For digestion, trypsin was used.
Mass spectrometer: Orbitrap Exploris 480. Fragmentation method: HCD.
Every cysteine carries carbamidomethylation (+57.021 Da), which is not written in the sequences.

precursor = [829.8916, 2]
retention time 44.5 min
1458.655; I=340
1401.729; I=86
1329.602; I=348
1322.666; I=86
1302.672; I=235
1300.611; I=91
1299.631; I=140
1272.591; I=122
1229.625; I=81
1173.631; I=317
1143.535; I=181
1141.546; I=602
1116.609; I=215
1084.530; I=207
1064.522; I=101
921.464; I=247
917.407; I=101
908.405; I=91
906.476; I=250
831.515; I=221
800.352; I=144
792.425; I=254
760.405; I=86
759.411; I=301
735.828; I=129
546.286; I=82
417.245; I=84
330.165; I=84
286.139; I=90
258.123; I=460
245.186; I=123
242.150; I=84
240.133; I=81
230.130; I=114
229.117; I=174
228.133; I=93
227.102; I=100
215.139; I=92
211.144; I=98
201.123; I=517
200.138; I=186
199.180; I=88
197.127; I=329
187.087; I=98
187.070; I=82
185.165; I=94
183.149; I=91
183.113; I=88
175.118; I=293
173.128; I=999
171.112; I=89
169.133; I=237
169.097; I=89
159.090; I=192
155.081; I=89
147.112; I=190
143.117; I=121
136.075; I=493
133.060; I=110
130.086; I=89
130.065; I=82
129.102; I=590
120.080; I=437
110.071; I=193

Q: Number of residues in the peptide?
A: Peptide length = 14 residues.

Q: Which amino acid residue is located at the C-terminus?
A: Arginine, i.e. R.

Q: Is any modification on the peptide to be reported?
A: The answer is no.

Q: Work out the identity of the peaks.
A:
y1: 175.118
y3: 417.245
y4: 546.286
y6: 792.425
y7: 921.464
y8: 1084.530
y9: 1141.546
y10: 1272.591
y11: 1329.602
y12: 1458.655
b2: 201.123
b3: 330.165
b2-H2O: 183.113
a2: 173.128
internal-EG: 187.070
internal-VE: 229.117
internal-VEG: 286.139
immonium F: 120.080
immonium Y: 136.075

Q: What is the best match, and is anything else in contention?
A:
1) TVEGMGYEFVELER | almost certain

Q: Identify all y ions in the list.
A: y1, y3, y4, y6, y7, y8, y9, y10, y11 and y12.

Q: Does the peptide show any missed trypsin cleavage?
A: Count: 0.

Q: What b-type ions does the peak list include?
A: b2 and b3.

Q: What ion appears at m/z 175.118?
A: m/z 175.118 is due to y1, that is, the last residue (R), charge 1+.